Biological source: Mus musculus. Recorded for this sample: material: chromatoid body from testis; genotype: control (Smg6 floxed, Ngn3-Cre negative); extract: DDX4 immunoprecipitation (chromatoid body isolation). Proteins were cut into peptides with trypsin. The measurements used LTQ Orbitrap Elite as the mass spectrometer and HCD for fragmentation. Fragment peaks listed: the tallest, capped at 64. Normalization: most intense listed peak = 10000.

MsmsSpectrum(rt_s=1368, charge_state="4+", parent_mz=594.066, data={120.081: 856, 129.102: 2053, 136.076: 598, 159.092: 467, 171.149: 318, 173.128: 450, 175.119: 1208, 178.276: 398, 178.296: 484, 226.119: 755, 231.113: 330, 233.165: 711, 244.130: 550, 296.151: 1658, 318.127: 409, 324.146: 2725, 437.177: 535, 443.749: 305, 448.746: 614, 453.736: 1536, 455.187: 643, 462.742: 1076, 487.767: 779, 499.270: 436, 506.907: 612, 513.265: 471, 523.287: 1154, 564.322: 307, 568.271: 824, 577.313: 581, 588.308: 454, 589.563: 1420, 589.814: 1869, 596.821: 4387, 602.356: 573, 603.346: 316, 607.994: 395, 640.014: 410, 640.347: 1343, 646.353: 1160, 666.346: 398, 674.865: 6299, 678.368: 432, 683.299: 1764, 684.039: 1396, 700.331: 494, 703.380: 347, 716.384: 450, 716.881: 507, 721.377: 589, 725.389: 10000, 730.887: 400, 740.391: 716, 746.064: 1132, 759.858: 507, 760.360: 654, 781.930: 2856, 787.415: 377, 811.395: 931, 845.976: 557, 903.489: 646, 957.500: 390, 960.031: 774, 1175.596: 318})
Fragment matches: 120.081 [imm(F)]; 159.092 [imm(W)]; 175.119 [y1]; 226.119 [int. AGP]; 244.130 [int. DK]; 296.151 [a2]; 318.127 [int. WM]; 324.146 [b2]; 437.177 [b3-H2O]; 453.736 [b7-H2O++]; 455.187 [b3]; 462.742 [b7++]; 487.767 [y9++]; 513.265 [b8++]; 523.287 [y10++]; 564.322 [y16+++]; 568.271 [b4]; 588.308 [y11-NH3++]; 589.563 [precursor-H2O++++]; 589.814 [precursor-NH3++++]; 596.821 [y11++]; 646.353 [y12++]; 666.346 [y13-NH3++]; 674.865 [y13++]; 683.299 [b5]; 684.039 [y19+++]; 716.384 [y14-H2O++]; 716.881 [y14-NH3++]; 721.377 [y7]; 725.389 [y14++]; 746.064 [y20+++]; 781.930 [y15++]; 811.395 [b6]; 845.976 [y16++]; 903.489 [y17++]; 957.500 [y9-NH3]; 960.031 [y18++]; 1175.596 [y11-NH3]
Best candidate: HWMLDKLTGVFAPRPSAGPHR
Assignment confidence: confident, 99%
Also possible: none
Mods: none; Share of listed intensity explained: 79%; Protein: 40S ribosomal protein S4 (Rps4l, Q3V1Z5); Protein positions: 17-37; Protein's organism: Mus musculus; Measured neutral mass: 2372.235 Da; Residues whose order the peaks leave open: P13-R14, P15-H20